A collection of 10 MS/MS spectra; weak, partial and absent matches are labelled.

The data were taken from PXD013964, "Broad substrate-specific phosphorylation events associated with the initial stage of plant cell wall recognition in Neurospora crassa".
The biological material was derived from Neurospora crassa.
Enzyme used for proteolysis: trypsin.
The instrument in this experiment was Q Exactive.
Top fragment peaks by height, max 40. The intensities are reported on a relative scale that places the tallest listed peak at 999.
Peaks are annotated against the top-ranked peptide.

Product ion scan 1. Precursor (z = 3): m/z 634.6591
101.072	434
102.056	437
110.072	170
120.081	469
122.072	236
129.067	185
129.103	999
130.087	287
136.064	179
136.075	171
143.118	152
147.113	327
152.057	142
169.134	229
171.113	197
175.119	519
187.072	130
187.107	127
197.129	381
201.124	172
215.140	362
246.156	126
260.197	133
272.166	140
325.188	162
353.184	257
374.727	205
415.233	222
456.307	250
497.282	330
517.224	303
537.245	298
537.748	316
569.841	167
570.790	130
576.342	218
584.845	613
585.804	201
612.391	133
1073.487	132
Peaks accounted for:
y1: 147.113
b5: 497.282
y1-H2O: 129.103
y1-NH3: 130.087
b10-NH3: 1073.487
b10-NH3²⁺: 537.245
b10-NH3²⁺ M+1: 537.748
Shortlist:
  GRSPVIS[Phospho]PTDSPRPLNK isolated at M+1	0.25
  GRSPVISPTDS[Phospho]PRPLNK isolated at M+1	0.20
  GRSPVISPT[Phospho]DSPRPLNK isolated at M+1	0.05
Neutral mass: 1900.955 Da (M+1 peak)

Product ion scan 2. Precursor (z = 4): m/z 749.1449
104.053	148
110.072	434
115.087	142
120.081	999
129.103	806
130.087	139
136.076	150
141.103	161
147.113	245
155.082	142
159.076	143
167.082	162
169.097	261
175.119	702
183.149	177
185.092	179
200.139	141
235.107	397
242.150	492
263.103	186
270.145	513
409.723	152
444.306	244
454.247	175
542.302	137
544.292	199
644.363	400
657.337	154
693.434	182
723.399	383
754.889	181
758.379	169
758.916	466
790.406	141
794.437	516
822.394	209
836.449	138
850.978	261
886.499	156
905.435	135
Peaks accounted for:
y1: 175.119
y3: 444.306
y11²⁺: 644.363
y13²⁺: 723.399
y14²⁺: 758.916
y15²⁺: 794.437
y16²⁺: 850.978
y17²⁺: 886.499
y4-NH3: 542.302
b3-H3PO4: 270.145
imm. Y: 136.076
Shortlist:
  SS[Phospho]IPPSVLSATTAIAAGTPGVYKPSDLRR isolated at M+1	0.40
  S[Phospho]SIPPSVLSATTAIAAGTPGVYKPSDLRR isolated at M+1	0.25
  SSIPPS[Phospho]VLSATTAIAAGTPGVYKPSDLRR isolated at M+1	0.10
  SSIPPSVLS[Phospho]ATTAIAAGTPGVYKPSDLRR isolated at M+1	0.05
Protein: Transcription factor MST12 (pp-1, Q1K623); Neutral mass: 2992.550 Da (M+1 peak)

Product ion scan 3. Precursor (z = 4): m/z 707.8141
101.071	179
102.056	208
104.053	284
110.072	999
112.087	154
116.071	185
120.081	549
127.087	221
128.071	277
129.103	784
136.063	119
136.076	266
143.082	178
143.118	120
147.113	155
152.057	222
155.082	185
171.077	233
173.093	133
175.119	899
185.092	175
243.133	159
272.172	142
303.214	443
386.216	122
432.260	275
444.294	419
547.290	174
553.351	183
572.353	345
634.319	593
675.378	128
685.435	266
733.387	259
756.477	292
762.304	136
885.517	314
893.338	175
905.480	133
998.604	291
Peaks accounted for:
y1: 175.119
y4: 432.260
y5: 547.290
y6: 634.319
y7: 733.387
y9: 905.480
imm. E: 102.056
imm. M: 104.053
imm. H: 110.072
imm. R-NH3: 112.087
imm. F: 120.081
Shortlist:
  MFHDEPAKRS[Phospho]NEDDVATAVSDSAVR isolated at M+1	0.70
  MFHDEPAKRSNEDDVAT[Phospho]AVSDSAVR isolated at M+1	0.10
  MFHDEPAKRS[Phospho]N[Deamidated]EDDVATAVSDSAVR	0.05
Protein: Flotillin domain-containing protein (NCU05899, Q7S406); Neutral mass: 2827.227 Da (M+1 peak)

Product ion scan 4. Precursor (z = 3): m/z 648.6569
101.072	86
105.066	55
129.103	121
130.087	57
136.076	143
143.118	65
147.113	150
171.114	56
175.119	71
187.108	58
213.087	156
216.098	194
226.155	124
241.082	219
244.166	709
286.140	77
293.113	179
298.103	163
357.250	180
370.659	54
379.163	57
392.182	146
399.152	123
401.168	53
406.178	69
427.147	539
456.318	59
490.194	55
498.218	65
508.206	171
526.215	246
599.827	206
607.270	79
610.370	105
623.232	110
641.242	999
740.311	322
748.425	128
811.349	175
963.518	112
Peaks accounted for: nothing assigned
Shortlist: no peptide assigned
Neutral mass: 1942.949 Da

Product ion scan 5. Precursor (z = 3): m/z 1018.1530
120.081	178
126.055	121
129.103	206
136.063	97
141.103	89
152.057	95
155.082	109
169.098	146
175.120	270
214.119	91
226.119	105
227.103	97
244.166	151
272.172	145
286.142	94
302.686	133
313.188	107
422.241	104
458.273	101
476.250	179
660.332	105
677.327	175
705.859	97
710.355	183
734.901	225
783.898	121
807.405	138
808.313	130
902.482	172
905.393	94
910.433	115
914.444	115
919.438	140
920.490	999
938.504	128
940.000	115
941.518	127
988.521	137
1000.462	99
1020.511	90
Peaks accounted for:
y1: 175.120
y6: 660.332
y9: 941.518
y14²⁺: 705.859
y21²⁺: 1020.511
b8: 808.313
y21-CH4SO²⁺: 988.521
b8-H3PO4: 710.355
b10-H3PO4: 914.444
imm. F: 120.081
Shortlist:
  QGT[Phospho]PGSVTGFPPPSGPPPPGM[Oxidation]APLAPTEGTR isolated at M+1	0.40
  QGTPGS[Phospho]VTGFPPPSGPPPPGM[Oxidation]APLAPTEGTR isolated at M+1	0.15
  QGTPGSVT[Phospho]GFPPPSGPPPPGM[Oxidation]APLAPTEGTR isolated at M+1	0.05
Neutral mass: 3051.437 Da (M+1 peak)

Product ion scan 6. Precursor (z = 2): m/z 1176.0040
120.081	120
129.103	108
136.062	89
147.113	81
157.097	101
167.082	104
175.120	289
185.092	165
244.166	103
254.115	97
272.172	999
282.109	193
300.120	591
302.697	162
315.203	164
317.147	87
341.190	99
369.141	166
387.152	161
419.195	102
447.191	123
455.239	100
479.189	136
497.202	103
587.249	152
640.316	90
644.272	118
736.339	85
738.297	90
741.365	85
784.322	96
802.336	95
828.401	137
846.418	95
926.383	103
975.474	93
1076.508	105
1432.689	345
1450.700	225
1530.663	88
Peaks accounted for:
y1: 175.120
y2: 272.172
y6: 738.297
y8: 926.383
y14: 1530.663
y3-H3PO4: 341.190
y4-H3PO4: 455.239
y6-H3PO4: 640.316
y7-H3PO4: 741.365
y8-H3PO4: 828.401
y9-H3PO4: 975.474
y10-H3PO4: 1076.508
y14-H3PO4: 1432.689
b6-H2O: 497.202
b7-H2O: 644.272
b9-H2O: 802.336
int(SP-CO): 157.097
int(SP-H2O): 167.082
int(SP): 185.092
int(PSD-H2O): 282.109
int(PSD): 300.120
int(SPSD): 387.152
int(PSDF): 447.191
imm. F: 120.081
Shortlist:
  GASPSDFGTPTSATFSTGQNS[Phospho]PR isolated at M+1	0.90
Backbone bonds with an ion: 5 of 22; Protein: C2H2 transcription factor (NCU05064, Q7RXC0); Neutral mass: 2349.993 Da (M+1 peak)

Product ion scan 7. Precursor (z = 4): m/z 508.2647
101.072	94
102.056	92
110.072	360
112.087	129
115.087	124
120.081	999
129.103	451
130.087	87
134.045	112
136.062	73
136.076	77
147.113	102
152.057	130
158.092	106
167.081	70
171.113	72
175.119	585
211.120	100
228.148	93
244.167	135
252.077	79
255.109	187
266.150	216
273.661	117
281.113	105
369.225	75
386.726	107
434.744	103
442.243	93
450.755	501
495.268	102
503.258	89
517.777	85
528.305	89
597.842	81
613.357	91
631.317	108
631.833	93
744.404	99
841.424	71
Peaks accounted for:
y1: 175.119
y9²⁺: 528.305
y11²⁺: 613.357
b2: 228.148
y1-NH3: 158.092
b2-NH3: 211.120
b5-H3PO4: 495.268
imm. Q: 101.072
imm. R-NH3: 112.087
Shortlist:
  ARPST[Phospho]PNGLTRPLPQSTR isolated at M+1	0.55
  ARPS[Phospho]TPNGLTRPLPQSTR isolated at M+1	0.20
Neutral mass: 2029.030 Da (M+1 peak)

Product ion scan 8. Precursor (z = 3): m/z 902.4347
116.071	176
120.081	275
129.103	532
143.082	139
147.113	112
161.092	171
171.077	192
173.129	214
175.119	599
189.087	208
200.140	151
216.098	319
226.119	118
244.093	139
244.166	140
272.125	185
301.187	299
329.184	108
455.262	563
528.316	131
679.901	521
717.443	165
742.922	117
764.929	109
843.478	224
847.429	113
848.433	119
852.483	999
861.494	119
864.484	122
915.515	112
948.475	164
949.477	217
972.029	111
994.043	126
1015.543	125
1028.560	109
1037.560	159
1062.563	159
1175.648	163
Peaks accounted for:
y1: 175.119
y6: 717.443
y12²⁺: 679.901
b2: 189.087
y3-NH3²⁺: 200.140
y14-H3PO4²⁺: 764.929
y16-H3PO4²⁺: 864.484
y19-H3PO4²⁺: 994.043
y20-H3PO4²⁺: 1037.560
b2-H2O: 171.077
b3-H2O: 272.125
a2: 161.092
imm. F: 120.081
Shortlist:
  STTNESGTTAQTS[Phospho]PSTSLRPGFLKR isolated at M+1	0.80
  STTNESGTTAQT[Phospho]SPSTSLRPGFLKR isolated at M+1	0.10
Protein: non-specific serine/threonine protein kinase (stk-40, Q7SBQ8); Neutral mass: 2704.282 Da (M+1 peak)

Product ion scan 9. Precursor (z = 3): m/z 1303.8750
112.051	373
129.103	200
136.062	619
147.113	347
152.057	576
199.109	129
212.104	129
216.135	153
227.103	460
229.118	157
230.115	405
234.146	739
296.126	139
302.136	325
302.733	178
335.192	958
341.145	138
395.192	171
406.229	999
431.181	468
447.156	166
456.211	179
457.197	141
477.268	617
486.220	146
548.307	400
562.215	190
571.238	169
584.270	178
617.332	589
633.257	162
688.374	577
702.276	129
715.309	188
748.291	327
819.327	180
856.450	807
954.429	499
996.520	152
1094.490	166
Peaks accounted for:
y1: 147.113
y2: 234.146
y3: 335.192
y4: 406.229
y5: 477.268
y6: 548.307
y7: 715.309
y10: 954.429
b3: 302.136
b4: 431.181
b5: 562.215
b6: 633.257
b7: 748.291
b8: 819.327
y1-H2O: 129.103
y2-H2O: 216.135
y7-H3PO4: 617.332
y8-H3PO4: 688.374
y10-H3PO4: 856.450
y12-H3PO4: 1094.490
int(TP): 199.109
int(QT-H2O): 212.104
int(PE): 227.103
int(VE): 229.118
int(QT): 230.115
int(PAPE): 395.192
int(EMAD): 447.156
int(PESAA): 456.211
int(PESAAQ): 584.270
Shortlist:
  SDVEMADASAAQTPAPESAAQTQQTDDAS[Phospho]PAAS[Phospho]AAATSK isolated at M+1	0.50
  SDVEMADASAAQT[Phospho]PAPESAAQTQQTDDASPAAS[Phospho]AAATSK isolated at M+1	0.25
  SDVEMADAS[Phospho]AAQTPAPESAAQTQQTDDASPAAS[Phospho]AAATSK isolated at M+1	0.05
Protein: PWWP domain-containing protein (crf4-3, Q7SH45); Neutral mass: 3908.603 Da (M+1 peak)

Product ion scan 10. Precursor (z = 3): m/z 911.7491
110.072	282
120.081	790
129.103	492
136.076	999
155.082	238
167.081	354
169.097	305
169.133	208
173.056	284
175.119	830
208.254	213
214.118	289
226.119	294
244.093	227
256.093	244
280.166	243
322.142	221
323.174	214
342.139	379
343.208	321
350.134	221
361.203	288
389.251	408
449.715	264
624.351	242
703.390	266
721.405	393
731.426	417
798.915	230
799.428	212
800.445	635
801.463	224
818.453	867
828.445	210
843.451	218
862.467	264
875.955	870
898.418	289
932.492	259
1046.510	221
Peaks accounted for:
y1: 175.119
y3: 389.251
y17²⁺: 798.915
y19²⁺: 875.955
b2: 173.056
b3: 244.093
Shortlist:
  DGANANGGSGT[Phospho]PGPGGAAGMARPGIGDLTR isolated at M+1	0.55
  DGANANGGS[Phospho]GTPGPGGAAGMARPGIGDLTR isolated at M+1	0.30
Protein: Transcriptional regulator Ngg1 (NCU07383, Q7S2H9); Neutral mass: 2732.225 Da (M+1 peak)